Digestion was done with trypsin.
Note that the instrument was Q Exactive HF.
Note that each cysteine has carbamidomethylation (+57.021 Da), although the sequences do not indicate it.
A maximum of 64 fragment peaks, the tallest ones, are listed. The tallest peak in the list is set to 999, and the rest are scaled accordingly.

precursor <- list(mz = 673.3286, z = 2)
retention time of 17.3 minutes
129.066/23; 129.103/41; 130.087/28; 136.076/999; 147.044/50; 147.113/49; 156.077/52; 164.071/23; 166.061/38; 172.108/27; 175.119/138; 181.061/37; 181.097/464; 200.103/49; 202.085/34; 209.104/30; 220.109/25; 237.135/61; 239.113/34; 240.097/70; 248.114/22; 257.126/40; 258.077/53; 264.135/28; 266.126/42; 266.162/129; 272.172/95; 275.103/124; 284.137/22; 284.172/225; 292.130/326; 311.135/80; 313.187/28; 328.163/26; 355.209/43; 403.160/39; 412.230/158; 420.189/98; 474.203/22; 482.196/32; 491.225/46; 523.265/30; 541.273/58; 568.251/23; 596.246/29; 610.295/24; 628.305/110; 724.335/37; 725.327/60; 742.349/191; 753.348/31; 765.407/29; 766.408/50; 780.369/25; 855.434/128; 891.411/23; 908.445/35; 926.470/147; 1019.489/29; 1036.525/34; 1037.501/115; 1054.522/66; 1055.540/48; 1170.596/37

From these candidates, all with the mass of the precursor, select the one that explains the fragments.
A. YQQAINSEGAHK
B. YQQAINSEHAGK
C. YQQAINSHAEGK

A (YQQAINSEGAHK). Matched b and y ions per candidate: 13 for A, 11 for B and 10 for C.

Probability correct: 0.99
Ion assignments: immonium Y 136.076 | b(2)+ 292.130 | y(2)+ 284.172 | y(7)+ 742.349 | y(4)+ 412.230 | y(9)+ 926.470 | y(2)-H2O+ 266.162 | y(8)+ 855.434 | b(2)-NH3+ 275.103 | y(10)-NH3+ 1037.501 | y(6)+ 628.305 | b(3)+ 420.189 | y(10)+ 1054.522 | y(7)-NH3+ 725.327 | y(5)+ 541.273 | y(1)+ 147.113 | internal QA 200.103 | b(4)+ 491.225 | y(3)+ 355.209 | internal GAH 266.126 | y(1)-H2O+ 129.103 | internal QQ 257.126 | b(3)-NH3+ 403.160 | y(7)-H2O+ 724.335 | y(10)-H2O+ 1036.525 | internal AH 209.104 | y(5)-H2O+ 523.265 | a(2)+ 264.135 | y(1)-NH3+ 130.087 | internal QAI 313.187 | internal QA-CO 172.108 | internal QQA 328.163 | y(6)-H2O+ 610.295 | internal GA 129.066 | b(4)-NH3+ 474.203